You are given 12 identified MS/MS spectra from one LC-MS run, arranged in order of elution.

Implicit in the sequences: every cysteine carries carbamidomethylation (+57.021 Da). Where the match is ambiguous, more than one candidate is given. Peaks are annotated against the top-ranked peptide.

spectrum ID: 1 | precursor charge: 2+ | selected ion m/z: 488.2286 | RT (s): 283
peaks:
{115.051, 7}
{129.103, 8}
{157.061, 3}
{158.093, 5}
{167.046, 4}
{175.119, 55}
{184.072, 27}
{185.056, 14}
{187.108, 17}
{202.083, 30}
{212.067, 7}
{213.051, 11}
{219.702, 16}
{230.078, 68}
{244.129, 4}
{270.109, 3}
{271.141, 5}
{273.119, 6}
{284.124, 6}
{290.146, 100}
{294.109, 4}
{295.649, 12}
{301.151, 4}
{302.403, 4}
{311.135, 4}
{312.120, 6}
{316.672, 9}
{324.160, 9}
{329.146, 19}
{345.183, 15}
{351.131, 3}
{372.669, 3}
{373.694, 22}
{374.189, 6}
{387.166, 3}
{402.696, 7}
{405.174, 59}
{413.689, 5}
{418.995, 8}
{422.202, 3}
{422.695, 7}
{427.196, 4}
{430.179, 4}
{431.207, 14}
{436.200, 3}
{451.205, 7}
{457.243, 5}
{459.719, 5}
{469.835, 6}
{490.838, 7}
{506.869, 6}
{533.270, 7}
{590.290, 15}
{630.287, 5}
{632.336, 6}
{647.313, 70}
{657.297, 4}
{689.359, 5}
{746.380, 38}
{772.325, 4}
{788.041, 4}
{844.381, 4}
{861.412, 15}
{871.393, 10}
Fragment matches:
ion	m/z
y1-NH3	158.093
y1	175.119
a2	202.083
b2-H2O	212.067
b2-NH3	213.051
b2	230.078
y2-NH3	273.119
y2	290.146
a3	301.151
b3-H2O	311.135
b3-NH3	312.120
y4++	324.160
b3	329.146
y5++	373.694
y3-H2O	387.166
y3	405.174
y6-H2O++	422.202
y6-NH3++	422.695
y6++	431.207
DVK[+114.0429] internal	457.243
y4-NH3	630.287
y4	647.313
y5	746.380
y6-NH3	844.381
y6	861.412
Proposed peptides:
#1 NDVK[+114.0429]DDR - 99%

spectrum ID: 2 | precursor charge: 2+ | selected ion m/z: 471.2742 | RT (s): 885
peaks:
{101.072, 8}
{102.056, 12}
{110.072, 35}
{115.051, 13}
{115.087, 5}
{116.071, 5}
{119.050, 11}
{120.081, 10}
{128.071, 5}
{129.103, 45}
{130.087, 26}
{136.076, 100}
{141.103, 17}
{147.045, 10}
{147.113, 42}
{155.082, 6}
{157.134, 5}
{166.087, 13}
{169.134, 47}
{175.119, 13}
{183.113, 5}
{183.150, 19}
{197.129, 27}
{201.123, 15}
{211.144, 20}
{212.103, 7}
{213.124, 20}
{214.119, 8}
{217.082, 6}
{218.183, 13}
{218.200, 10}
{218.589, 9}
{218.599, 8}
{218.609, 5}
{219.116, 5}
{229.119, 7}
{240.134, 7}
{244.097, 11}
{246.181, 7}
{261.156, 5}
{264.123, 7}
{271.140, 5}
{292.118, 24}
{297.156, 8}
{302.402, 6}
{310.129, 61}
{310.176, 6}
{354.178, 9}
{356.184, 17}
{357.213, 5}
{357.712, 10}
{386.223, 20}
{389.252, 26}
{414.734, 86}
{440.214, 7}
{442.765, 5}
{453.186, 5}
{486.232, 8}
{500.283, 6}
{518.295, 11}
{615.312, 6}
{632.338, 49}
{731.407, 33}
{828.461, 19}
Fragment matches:
ion	m/z
Imm-E	102.056
y1-H2O	129.103
y1-NH3	130.087
y1	147.113
a2	183.150
b2	211.144
y2	389.252
y6++	414.734
PVNE internal	440.214
NEK[+114.0429] internal	486.232
y3-H2O	500.283
y3	518.295
y4-NH3	615.312
y4	632.338
y5	731.407
y6	828.461
Proposed peptides:
#1 LPVNEK[+114.0429]K - 99%

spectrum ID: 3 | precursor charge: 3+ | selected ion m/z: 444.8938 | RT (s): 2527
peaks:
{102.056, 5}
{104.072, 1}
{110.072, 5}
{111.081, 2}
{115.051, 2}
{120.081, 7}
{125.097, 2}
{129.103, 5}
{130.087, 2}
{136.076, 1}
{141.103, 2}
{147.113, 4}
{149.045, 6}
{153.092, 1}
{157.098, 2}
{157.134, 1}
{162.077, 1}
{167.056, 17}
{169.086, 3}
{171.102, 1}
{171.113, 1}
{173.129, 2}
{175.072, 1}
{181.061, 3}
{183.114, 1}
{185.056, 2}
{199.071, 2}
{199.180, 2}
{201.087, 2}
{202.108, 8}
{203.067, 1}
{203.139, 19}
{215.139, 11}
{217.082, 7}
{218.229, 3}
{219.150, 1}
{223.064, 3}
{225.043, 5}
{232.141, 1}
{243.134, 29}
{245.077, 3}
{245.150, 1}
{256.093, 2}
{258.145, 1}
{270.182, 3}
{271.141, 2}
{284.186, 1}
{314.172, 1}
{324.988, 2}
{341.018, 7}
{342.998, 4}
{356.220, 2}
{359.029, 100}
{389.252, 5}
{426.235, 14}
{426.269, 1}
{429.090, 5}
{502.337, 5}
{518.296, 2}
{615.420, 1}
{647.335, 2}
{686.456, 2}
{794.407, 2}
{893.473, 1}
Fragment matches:
ion	m/z
Imm-E	102.056
y1-H2O	129.103
y1-NH3	130.087
y1	147.113
a2	217.082
b2	245.077
y2	389.252
y3	502.337
y4	615.420
y5	686.456
Proposed peptides:
#1 DEDSAEALLK[+114.0429]K - 90%

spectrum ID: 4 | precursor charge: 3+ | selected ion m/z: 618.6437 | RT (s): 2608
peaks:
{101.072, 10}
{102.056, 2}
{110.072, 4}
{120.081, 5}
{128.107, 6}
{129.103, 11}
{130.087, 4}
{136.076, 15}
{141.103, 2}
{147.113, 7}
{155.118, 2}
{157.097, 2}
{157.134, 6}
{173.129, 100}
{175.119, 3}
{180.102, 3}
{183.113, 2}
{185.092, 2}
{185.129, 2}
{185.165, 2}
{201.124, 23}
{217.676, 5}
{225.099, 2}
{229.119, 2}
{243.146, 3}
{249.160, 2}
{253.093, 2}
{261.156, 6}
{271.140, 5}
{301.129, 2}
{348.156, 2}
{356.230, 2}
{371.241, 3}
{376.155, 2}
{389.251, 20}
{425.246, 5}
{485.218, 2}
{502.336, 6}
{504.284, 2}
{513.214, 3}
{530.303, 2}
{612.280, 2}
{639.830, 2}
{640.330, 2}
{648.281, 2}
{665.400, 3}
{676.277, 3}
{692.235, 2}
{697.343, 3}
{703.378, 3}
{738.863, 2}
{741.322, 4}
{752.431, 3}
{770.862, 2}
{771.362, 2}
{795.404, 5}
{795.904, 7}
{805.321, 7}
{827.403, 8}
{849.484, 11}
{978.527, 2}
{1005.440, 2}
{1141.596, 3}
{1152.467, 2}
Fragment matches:
ion	m/z
Imm-E	102.056
Imm-H	110.072
y1-H2O	129.103
y1-NH3	130.087
Imm-Y	136.076
y1	147.113
PS-CO internal	157.097
a2	173.129
b2-H2O	183.113
PS internal	185.092
b2	201.124
DH-CO internal	225.099
DH internal	253.093
HY internal	301.129
PSY internal	348.156
IK[+114.0429] internal	356.230
y2-H2O	371.241
LM[+15.9949]D internal	376.155
y2	389.251
y6++	425.246
y3	502.336
LM[+15.9949]DH internal	513.214
y9++	639.830
y9++ M+1	640.330
y4	665.400
y10++	697.343
PSYIK[+114.0429] internal	703.378
y11-CH4SO++	738.863
y5	752.431
y11++	770.862
y11++ M+1	771.362
y12-CH4SO++	795.404
y12-CH4SO++ M+1	795.904
y12++	827.403
y6	849.484
y7	978.527
b8	1005.440
y8	1141.596
Proposed peptides:
#1 TVLM[+15.9949]DHYEPSYIK[+114.0429]K - 99%

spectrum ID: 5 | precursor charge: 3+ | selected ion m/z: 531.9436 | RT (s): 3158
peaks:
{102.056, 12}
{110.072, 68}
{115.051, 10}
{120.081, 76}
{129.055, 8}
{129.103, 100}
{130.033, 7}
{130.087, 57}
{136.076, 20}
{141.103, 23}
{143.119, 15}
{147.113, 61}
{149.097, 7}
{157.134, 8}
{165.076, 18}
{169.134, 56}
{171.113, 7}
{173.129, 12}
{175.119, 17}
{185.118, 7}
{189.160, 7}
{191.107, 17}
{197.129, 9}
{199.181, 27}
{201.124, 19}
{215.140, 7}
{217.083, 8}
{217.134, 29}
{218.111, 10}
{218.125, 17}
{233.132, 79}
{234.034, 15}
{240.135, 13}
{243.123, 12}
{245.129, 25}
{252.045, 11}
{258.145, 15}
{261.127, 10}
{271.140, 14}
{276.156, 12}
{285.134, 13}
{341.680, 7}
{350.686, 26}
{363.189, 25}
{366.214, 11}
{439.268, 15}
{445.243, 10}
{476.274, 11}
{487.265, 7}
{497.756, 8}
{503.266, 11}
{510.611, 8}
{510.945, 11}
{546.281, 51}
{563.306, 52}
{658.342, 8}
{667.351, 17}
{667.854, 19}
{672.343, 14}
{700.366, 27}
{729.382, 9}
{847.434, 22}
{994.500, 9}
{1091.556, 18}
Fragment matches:
ion	m/z
Imm-E	102.056
Imm-H	110.072
Imm-F	120.081
y1-H2O	129.103
y1-NH3	130.087
y1	147.113
SL-CO internal	173.129
b2-CH4SO	197.129
SL internal	201.124
SE internal	217.083
PF-CO internal	217.134
a2	233.132
PF internal	245.129
y2-H2O	258.145
b2	261.127
y2	276.156
FH internal	285.134
y6-H2O++	341.680
y6++	350.686
y3	363.189
b3-CH4SO	439.268
y4	476.274
K[+114.0429]PF internal	487.265
y8++	497.756
b3	503.266
parent-CH4SO+++	510.611
parent-CH4SO+++ M+1	510.945
y9++	546.281
y5	563.306
y10-H2O++	658.342
y10++	667.351
y10++ M+1	667.854
y6	700.366
b5-H2O	729.382
y7	847.434
y8	994.500
y9	1091.556
Proposed peptides:
#1 M[+15.9949]IK[+114.0429]PFFHSLSEK - 99%

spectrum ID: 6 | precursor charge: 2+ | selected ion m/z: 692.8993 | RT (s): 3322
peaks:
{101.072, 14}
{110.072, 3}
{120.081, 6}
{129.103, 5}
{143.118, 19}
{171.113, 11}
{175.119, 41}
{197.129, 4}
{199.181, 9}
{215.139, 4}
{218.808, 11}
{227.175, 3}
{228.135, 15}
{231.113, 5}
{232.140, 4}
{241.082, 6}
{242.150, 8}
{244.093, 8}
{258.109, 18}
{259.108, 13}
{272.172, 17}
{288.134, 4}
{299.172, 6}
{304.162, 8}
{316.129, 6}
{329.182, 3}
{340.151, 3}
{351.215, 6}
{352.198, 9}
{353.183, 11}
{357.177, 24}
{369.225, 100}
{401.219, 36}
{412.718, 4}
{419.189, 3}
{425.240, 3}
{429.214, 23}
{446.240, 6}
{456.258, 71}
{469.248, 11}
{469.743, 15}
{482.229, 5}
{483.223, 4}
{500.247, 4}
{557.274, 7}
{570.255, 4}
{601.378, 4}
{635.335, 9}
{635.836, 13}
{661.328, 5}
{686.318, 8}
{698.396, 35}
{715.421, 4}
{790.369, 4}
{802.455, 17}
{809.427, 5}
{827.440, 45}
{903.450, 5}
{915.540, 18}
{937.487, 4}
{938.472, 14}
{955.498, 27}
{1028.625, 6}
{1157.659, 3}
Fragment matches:
ion	m/z
y1	175.119
b2	228.135
NAL internal	299.172
a3	329.182
b3-NH3	340.151
b3	357.177
y4	601.378
y5-NH3	698.396
y5	715.421
y6	802.455
y7	915.540
y8	1028.625
y9	1157.659
Proposed peptides:
#1 INEILSNALK[+114.0429]R - 99%

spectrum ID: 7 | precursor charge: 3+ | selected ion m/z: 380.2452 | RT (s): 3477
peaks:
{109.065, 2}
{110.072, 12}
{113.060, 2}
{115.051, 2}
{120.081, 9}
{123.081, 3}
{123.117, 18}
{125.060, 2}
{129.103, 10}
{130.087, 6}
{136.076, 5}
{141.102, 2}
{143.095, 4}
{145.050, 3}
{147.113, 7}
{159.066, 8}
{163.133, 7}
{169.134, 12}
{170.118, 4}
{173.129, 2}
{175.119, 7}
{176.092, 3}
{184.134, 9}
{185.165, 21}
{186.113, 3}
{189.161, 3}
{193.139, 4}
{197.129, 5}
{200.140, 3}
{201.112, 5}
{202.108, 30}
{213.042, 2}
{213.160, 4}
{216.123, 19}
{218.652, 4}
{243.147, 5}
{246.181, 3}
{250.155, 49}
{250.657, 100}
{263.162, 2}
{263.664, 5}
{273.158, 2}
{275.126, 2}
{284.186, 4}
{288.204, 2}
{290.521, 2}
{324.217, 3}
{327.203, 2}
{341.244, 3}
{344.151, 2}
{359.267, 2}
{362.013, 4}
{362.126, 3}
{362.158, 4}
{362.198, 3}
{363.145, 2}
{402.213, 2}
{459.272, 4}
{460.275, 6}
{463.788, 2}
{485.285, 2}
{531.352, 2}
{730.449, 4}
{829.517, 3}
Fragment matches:
ion	m/z
y1-H2O	129.103
y1-NH3	130.087
y1	147.113
a2	185.165
b2	213.160
y2	246.181
y3	359.267
y7++	463.788
y5	730.449
y6	829.517
Proposed peptides:
#1 VIPVEK[+114.0429]LVK - 90%

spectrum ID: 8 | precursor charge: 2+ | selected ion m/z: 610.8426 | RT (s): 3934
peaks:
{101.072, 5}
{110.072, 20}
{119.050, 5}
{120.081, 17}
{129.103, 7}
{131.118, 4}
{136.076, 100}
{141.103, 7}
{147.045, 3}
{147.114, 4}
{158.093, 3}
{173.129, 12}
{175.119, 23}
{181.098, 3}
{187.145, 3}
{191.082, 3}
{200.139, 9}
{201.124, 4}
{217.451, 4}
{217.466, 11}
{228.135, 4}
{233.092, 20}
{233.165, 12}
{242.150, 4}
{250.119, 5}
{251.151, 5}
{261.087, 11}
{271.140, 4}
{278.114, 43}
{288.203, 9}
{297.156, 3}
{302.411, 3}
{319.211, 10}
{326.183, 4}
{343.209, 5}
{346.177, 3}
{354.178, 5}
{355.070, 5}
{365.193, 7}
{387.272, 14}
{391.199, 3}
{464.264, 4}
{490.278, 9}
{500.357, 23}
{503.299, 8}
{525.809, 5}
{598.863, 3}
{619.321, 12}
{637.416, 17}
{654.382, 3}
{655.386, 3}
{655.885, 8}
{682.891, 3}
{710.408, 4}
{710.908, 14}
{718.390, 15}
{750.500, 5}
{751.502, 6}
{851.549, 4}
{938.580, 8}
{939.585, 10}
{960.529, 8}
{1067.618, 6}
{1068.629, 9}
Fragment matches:
ion	m/z
Imm-F	120.081
y1-NH3	158.093
y1	175.119
a2	233.165
y3-NH3	326.183
y3	343.209
y4	490.278
b3	503.299
y5	619.321
y6	718.390
y7	960.529
Proposed peptides:
#1 FLK[+114.0429]VEFPAR - 99%

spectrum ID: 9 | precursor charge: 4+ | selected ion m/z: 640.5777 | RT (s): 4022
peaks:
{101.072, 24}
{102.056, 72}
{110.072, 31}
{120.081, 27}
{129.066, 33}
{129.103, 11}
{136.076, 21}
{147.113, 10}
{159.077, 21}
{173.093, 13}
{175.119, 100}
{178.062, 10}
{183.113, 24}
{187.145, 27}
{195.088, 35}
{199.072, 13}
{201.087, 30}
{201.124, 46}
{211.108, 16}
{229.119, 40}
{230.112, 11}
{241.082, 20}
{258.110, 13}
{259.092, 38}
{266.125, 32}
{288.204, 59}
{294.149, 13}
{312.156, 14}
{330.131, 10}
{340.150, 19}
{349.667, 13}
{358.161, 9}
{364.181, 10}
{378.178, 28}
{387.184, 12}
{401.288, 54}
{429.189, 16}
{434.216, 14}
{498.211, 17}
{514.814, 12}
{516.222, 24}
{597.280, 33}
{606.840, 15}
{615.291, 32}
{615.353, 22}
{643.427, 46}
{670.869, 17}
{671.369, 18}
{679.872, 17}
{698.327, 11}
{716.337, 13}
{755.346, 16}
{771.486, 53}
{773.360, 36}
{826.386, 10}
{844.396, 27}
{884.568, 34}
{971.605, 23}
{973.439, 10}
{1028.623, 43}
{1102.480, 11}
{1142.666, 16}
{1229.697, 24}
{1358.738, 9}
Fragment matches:
ion	m/z
Imm-Q	101.072
Imm-E	102.056
Imm-H	110.072
GA internal	129.066
Imm-Y	136.076
TG internal	159.077
AE-CO internal	173.093
y1	175.119
VT-H2O internal	183.113
b2	195.088
AE internal	201.087
VT internal	201.124
EV-H2O internal	211.108
EV internal	229.119
TGA internal	230.112
EE-H2O internal	241.082
GAE internal	258.110
EE internal	259.092
b3	266.125
y2	288.204
AEE internal	330.131
EEV-H2O internal	340.150
b7-H2O++	349.667
EEV internal	358.161
b8-H2O++	378.178
b8++	387.184
y3	401.288
b4	429.189
b5-H2O	498.211
y8++	514.814
b5	516.222
b6-H2O	597.280
y10-NH3++	606.840
b6	615.291
y10++	615.353
y4	643.427
y11-H2O++	670.869
y11-H2O++ M+1	671.369
y11++	679.872
b7-H2O	698.327
b7	716.337
b8-H2O	755.346
y5	771.486
b8	773.360
b9-H2O	826.386
b9	844.396
y6	884.568
y7	971.605
b10	973.439
y8	1028.623
b11	1102.480
y9	1142.666
y10	1229.697
y11	1358.738
Proposed peptides:
#1 GHAYSVTGAEEVESNGSLQK[+114.0429]LIR - 99%

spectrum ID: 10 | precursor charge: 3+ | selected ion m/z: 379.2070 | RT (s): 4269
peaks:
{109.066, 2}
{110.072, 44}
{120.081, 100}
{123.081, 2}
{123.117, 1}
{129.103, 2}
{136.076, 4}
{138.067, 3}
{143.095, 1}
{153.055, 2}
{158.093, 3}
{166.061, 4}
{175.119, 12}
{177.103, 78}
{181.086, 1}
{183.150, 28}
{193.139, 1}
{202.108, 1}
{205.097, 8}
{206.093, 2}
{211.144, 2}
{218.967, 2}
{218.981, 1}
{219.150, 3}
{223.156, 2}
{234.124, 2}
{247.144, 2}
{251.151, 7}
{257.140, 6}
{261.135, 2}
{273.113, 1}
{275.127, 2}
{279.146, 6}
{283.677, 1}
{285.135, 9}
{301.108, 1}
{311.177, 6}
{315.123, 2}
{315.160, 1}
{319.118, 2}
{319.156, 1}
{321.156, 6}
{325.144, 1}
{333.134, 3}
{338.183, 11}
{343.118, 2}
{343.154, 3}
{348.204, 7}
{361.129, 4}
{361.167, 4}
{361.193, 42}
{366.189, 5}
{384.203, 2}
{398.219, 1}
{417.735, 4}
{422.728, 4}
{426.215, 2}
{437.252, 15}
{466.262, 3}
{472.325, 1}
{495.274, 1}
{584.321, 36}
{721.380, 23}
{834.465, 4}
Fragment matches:
ion	m/z
Imm-H	110.072
Imm-F	120.081
Imm-Y	136.076
y1-NH3	158.093
y1	175.119
a2	177.103
PI-CO internal	183.150
b2	205.097
PI internal	211.144
FV-CO internal	219.150
IH-CO internal	223.156
FV internal	247.144
IH internal	251.151
HF-CO internal	257.140
HF internal	285.135
y7+++	311.177
y2-NH3	321.156
y2	338.183
PIH internal	348.204
y5++	361.193
HFV internal	384.203
IHF internal	398.219
y6++	417.735
y3	437.252
y7++	466.262
FPIH internal	495.274
y4	584.321
y5	721.380
y6	834.465
Proposed peptides:
#1 GFPIHFVYR - 99%

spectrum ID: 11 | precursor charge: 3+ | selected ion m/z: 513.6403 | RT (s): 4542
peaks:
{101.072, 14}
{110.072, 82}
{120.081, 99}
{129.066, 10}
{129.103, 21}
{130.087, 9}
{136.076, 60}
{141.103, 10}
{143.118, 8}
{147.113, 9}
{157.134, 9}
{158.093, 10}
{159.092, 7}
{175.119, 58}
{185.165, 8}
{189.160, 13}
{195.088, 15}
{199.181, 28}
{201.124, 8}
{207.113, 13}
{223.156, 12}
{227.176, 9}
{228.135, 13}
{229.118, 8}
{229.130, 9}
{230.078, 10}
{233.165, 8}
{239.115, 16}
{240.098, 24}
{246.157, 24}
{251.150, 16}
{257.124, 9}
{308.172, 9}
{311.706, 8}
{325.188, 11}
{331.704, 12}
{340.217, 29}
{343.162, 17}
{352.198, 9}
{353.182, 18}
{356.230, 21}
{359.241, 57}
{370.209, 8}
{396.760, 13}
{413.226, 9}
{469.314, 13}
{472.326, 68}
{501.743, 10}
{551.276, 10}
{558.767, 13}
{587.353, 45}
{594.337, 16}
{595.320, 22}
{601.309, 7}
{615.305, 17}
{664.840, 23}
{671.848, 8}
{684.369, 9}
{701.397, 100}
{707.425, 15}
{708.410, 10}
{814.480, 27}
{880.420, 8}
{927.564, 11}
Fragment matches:
ion	m/z
a1	101.072
y1-NH3	158.093
y1	175.119
II-CO internal	199.181
DL-CO internal	201.124
II internal	227.176
IN internal	228.135
DL internal	229.118
a2	229.130
ND internal	230.078
b2-H2O	239.115
b2-NH3	240.098
y2	246.157
b2	257.124
IND internal	343.162
b3-H2O	352.198
b3-NH3	353.182
LK[+114.0429] internal	356.230
y3	359.241
b3	370.209
LK[+114.0429]I internal	469.314
y4	472.326
y5	587.353
b4-H2O	594.337
b4-NH3	595.320
y6-NH3	684.369
y6	701.397
b5-H2O	707.425
b5-NH3	708.410
y7	814.480
y8	927.564
Proposed peptides:
#1 QQLK[+114.0429]IINDLLAR - 99%

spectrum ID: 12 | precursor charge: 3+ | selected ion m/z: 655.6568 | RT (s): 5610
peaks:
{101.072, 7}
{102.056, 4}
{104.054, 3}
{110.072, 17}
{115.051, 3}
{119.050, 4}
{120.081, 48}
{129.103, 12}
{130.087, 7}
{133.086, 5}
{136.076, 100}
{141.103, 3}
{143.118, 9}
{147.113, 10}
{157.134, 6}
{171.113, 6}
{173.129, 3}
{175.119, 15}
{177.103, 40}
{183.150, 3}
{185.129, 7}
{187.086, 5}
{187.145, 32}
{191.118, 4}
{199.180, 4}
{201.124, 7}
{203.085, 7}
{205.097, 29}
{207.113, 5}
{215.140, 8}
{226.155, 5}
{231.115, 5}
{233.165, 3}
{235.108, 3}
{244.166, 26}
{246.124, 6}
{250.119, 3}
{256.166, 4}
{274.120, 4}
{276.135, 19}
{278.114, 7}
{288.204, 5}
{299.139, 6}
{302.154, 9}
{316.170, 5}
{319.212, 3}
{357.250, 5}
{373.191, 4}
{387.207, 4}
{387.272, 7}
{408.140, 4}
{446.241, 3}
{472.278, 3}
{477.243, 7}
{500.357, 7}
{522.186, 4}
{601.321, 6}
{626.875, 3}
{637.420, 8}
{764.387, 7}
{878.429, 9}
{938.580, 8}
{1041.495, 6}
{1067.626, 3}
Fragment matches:
ion	m/z
Imm-E	102.056
Imm-M	104.054
Imm-F	120.081
y1-H2O	129.103
y1-NH3	130.087
Imm-Y	136.076
AV-CO internal	143.118
y1	147.113
AL-CO internal	157.134
AV internal	171.113
a2	177.103
AL internal	185.129
b2-H2O	187.086
MA internal	203.085
b2	205.097
AY-CO internal	207.113
y2-H2O	226.155
VM internal	231.115
AY internal	235.108
y2	244.166
YN-CO internal	250.119
ALA internal	256.166
b3	276.135
YN internal	278.114
AVM internal	302.154
MAL internal	316.170
y3	357.250
AVMA internal	373.191
MALA internal	387.207
YED internal	408.140
y4	472.278
NYED internal	522.186
y5	601.321
y6	764.387
y7	878.429
y8	1041.495
Proposed peptides:
#1 GFAVMALAYYNYEDLPK - 99%

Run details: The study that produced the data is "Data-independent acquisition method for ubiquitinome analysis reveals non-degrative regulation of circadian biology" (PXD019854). The sample was prepared from Homo sapiens. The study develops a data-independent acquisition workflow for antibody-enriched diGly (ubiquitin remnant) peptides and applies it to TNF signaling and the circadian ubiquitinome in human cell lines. Sample details: strain: U2OS; material: cells; treatment: MG132 (proteasome inhibitor); dose: 10 µM; time: 4 h; medium: DMEM with 10% fetal bovine serum; extract: diGly (K-ε-GG) antibody enrichment; fraction: pool P2. Proteolytic enzyme: trypsin. MS2 spectra: HCD, acquired on Q Exactive.